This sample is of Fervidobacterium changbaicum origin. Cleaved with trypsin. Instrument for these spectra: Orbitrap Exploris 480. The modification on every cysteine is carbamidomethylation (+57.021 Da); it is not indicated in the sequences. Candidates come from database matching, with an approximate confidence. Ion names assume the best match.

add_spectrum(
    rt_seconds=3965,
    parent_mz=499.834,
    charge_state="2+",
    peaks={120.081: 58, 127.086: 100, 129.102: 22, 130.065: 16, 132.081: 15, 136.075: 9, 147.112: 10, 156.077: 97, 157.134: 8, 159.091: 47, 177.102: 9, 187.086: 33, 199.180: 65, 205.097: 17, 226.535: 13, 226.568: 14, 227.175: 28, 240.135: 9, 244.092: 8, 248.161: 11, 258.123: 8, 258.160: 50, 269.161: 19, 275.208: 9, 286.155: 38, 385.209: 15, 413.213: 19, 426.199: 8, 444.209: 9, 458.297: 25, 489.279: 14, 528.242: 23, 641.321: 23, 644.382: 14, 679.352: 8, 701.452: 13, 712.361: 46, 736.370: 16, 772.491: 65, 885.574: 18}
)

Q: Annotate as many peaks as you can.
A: 129.102 is y1-H2O | 147.112 is y1 | 199.180 is a2 | 227.175 is b2 | 275.208 is y2 | 385.209 is int. AAIE | 701.452 is y6 | 772.491 is y7 | 885.574 is y8

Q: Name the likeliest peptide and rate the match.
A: ILAAIELKK
Probability correct: 99%

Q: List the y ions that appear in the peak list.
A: y1, y2, y6, y7 and y8.

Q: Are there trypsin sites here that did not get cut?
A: Total missed: 1 (after K8).

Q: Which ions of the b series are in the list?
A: b2.

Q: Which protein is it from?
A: Pyruvate, phosphate dikinase (CBS1_01605, A0ABX5QQD2), residues 691 to 699.